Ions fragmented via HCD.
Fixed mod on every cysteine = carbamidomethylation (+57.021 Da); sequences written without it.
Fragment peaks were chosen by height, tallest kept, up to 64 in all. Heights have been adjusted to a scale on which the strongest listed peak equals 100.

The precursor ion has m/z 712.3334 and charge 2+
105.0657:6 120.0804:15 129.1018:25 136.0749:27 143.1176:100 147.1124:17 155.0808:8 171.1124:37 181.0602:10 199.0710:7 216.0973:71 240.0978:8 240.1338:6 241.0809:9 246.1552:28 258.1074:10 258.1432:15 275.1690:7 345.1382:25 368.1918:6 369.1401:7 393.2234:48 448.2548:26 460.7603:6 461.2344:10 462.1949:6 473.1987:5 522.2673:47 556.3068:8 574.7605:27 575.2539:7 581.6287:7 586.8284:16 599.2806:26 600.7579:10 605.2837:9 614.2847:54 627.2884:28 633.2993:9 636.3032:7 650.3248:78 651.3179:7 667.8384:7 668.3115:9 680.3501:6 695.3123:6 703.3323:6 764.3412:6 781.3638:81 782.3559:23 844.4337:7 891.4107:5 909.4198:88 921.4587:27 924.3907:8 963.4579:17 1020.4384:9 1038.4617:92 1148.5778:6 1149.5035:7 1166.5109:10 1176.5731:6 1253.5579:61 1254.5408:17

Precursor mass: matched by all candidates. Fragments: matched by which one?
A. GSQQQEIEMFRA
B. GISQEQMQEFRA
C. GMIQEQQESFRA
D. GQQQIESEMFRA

Answer: B, GISQEQMQEFRA.

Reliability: confident
Fragment annotation: {"imm F": 120.0804, "a2": 143.1176, "b2": 171.1124, "SQ internal": 216.0973, "QE-18 internal": 240.0978, "b3-18": 240.1338, "y2": 246.1552, "QE internal": 258.1074, "b3": 258.1432, "SQE internal": 345.1382, "b4-18": 368.1918, "y3": 393.2234, "SQEQ internal": 473.1987, "y4": 522.2673, "y9-18(2+)": 574.7605, "y9-17(2+)": 575.2539, "y10(2+)": 627.2884, "y5-17": 633.2993, "y5": 650.3248, "prec-18(2+)": 703.3323, "y6-17": 764.3412, "y6": 781.3638, "y7-18": 891.4107, "y7": 909.4198, "y8-18": 1020.4384, "y8": 1038.4617, "y9-17": 1149.5035, "y9": 1166.5109, "y10": 1253.5579}